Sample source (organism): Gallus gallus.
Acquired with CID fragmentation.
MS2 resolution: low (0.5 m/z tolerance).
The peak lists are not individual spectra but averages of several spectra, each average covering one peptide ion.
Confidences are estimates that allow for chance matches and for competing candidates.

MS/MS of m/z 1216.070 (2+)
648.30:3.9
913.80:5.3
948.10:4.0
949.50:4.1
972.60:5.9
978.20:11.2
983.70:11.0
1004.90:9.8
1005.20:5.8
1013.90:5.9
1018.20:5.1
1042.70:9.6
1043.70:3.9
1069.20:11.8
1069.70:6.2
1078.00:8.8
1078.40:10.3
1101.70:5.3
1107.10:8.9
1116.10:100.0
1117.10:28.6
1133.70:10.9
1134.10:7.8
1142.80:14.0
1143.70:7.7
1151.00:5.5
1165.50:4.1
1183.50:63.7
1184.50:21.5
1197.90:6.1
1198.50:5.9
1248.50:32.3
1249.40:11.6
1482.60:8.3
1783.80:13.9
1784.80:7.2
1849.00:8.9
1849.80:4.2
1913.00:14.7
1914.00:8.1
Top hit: TVPVSVGFHC[Carbamidomethyl]VPSDSTLELEEE
Reliability: 99%
Runners-up: -
Chemical formula: C105H163N25O39S
Calculated mass: 2430.1261 Da
Intensity explained: 67%
Order taken from the database: T1-V2, P3-V4, S5-V11, P12-D14, S15-L17, L19-E20
Interpreted peaks:
mz,ion
648.30,y5
949.50,y8
1248.50,y11
1018.20,y18(2+)
1116.10,y20(2+)
1183.50,b11
1482.60,b14
1783.80,b17
1913.00,b18
1078.00,b20(2+)
1142.80,b21(2+)
1107.10,y20-H2O(2+)
1069.20,b20-H2O(2+)
1133.70,b21-H2O(2+)
1184.50,b11 M+1
1249.40,y11 M+1
1784.80,b17 M+1
1914.00,b18 M+1